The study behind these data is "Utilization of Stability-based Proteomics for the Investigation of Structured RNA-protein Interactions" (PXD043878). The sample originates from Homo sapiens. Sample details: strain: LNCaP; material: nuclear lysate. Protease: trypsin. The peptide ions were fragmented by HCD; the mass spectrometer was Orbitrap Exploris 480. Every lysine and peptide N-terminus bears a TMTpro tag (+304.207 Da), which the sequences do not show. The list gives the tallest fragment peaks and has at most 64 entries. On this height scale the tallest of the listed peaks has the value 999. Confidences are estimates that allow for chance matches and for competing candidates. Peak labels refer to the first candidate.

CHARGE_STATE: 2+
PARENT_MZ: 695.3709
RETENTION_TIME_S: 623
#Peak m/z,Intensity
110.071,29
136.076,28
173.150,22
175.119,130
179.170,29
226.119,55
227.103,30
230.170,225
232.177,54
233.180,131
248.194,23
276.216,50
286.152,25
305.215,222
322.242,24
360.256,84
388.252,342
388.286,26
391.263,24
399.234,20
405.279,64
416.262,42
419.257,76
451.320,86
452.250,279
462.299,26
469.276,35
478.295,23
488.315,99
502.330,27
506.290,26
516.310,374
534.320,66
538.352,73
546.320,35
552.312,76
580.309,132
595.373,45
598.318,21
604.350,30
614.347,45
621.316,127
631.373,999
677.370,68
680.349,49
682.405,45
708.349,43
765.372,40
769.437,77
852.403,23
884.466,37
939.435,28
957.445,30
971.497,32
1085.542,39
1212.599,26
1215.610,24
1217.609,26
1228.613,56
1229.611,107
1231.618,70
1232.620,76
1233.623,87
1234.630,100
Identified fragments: 451.320 -> y1 +K, 538.352 -> y2 +S, 682.405 -> y4 +GS, 769.437 -> y5 +S, 884.466 -> y6 +D, 971.497 -> y7 +S, 419.257 -> b1 +N, 506.290 -> b2 +S, 621.316 -> b3 +D, 708.349 -> b4 +S, 765.372 -> b5 +G, 852.403 -> b6 +S, 939.435 -> b7 +S, 391.263 -> a1, 478.295 -> a2, 680.349 -> a4, 305.215 -> whole tag
Candidate: NSDSGSSK
Chance of being right: 0.90
PTMs: only the fixed ones
Formula: C44[13C]14H98N12[15N]4O22
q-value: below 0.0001
Protein: Pumilio homolog 3 (PUM3, Q15397)
Protein positions: 26-33
Residues whose order the peaks leave open: none